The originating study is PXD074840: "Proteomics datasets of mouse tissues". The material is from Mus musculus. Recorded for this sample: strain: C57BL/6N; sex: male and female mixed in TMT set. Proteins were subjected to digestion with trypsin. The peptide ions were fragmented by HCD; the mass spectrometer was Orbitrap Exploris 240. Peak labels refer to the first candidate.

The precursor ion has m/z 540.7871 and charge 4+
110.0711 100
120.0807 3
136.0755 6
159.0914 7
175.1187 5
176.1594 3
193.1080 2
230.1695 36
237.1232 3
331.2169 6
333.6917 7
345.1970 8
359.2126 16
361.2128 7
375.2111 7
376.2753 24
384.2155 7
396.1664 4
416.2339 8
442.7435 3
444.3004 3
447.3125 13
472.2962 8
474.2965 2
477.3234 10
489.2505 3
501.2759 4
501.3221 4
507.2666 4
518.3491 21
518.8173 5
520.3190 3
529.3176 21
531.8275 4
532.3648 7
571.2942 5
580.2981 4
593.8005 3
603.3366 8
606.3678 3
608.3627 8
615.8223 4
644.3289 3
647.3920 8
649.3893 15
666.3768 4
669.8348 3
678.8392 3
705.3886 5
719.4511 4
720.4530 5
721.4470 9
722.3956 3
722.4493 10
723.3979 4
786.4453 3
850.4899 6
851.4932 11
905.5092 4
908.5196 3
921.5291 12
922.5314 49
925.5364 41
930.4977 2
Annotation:
376.2753,y(1)
447.3125,y(2)
518.3491,y(3)
649.3893,y(4)
786.4453,y(5)
501.2759,y(8)^2
345.1970,b(1)
416.2339,b(2)
529.3176,b(3)
666.3768,b(4)
333.6917,b(4)^2
384.2155,b(5)^2
580.2981,b(8)^2
615.8223,b(9)^2
644.3289,b(10)^2
375.2111,b(5)-18^2
507.2666,b(7)-18^2
571.2942,b(8)-18^2
678.8392,b(11)-18^2
501.3221,a(3)
110.0711,imm(H)
136.0755,imm(Y)
230.1695,tag ion
Proposed peptides: {"[TMT6plex]-N[Deamidated]AIHTYTQAGSHMAAK[TMT6plex]": 0.99}
Intensity explained: 50%
Bond coverage: 13 of 15
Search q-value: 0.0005
From protein: Catalase (Cat, P24270)
Position in protein: 507-522
Organism: Mus musculus
Neutral mass: 2159.119 Da
Residues the ladder does not order: Y6-Q8